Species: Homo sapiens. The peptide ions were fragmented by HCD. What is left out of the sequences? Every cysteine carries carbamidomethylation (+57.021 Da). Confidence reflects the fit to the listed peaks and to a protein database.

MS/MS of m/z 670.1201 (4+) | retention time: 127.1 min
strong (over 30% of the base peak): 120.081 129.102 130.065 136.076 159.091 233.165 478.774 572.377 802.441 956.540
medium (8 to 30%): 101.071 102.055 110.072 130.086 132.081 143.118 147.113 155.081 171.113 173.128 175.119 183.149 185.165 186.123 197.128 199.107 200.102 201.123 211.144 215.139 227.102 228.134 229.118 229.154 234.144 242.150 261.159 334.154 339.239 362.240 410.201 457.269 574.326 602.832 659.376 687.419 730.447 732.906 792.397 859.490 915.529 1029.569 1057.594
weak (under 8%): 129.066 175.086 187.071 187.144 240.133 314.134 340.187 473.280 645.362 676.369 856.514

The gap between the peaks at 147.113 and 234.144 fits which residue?
Subtraction gives 87.031, which matches the residue mass of serine (S) (87.032).

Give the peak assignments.
102.055: imm(E)
120.081: imm(F)
129.102: y1-H2O
130.086: y1-NH3
147.113: y1
159.091: imm(W)
183.149: int(PL-CO)
199.107: int(PE-CO)
201.123: b5+++
211.144: int(PL)
215.139: y6+++
227.102: int(PE)
228.134: b4-H2O++
229.118: int(DL)
233.165: int(FI-CO)
234.144: y2
240.133: b2-H2O
261.159: int(FI)
314.134: int(PES)
334.154: int(FW)
339.239: int(PLK)
362.240: y3
473.280: b4
478.774: y9++
572.377: y5
602.832: b10++
659.376: b11++
730.447: y7
732.906: b12++
802.441: y14-NH3++
859.490: y8
956.540: y9
1057.594: b9

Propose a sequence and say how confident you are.
KESKKEDLVFIFWAPESAPLKSK
How sure: very high, 99%

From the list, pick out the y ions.
y1, y2, y3, y5, y6, y7, y8 and y9.

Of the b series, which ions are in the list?
b4, b5, b9, b10, b11 and b12.

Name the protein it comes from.
Cofilin-1 (CFL1, P23528), residues 92 to 114; number of other genes with the same peptide: 1.